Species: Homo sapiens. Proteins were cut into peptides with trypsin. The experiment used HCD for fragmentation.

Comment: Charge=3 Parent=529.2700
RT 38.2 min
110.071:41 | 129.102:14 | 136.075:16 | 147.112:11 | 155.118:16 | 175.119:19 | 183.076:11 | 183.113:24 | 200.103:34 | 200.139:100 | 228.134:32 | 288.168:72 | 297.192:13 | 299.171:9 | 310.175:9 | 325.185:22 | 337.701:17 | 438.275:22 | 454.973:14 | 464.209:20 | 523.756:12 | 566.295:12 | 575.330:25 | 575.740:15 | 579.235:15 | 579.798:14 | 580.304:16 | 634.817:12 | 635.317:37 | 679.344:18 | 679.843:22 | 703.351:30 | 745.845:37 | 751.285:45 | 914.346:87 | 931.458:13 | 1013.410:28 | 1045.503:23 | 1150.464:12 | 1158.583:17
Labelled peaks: 147.112 is y1 +K | 310.175 is y2 +Y | 566.295 is y4 +QQ | 703.351 is y5 +H | 931.458 is y7 +DI | 1045.503 is y8 +N | 1158.583 is y9 +L | 579.798 is y9^2 | 679.843 is y11^2 +AQ[Deamidated] | 228.134 is b2 +NL | 299.171 is b3 +A | 129.102 is y1-H2O | 635.317 is y10-H2O^2 | 200.139 is a2 | 110.071 is imm. H | 136.075 is imm. Y | 580.304 is y9^2 M+1
Best hit: NLAQ[Deamidated]LNDIHQQYK
Estimated confidence: 75%
Could also be: NLAQLNDIHQQYK picked at isotope +1 (25%)
From protein: Coiled-coil domain-containing protein 134 (CCDC134, Q9H6E4)
Location: 52-64
Measured neutral mass: 1584.788 Da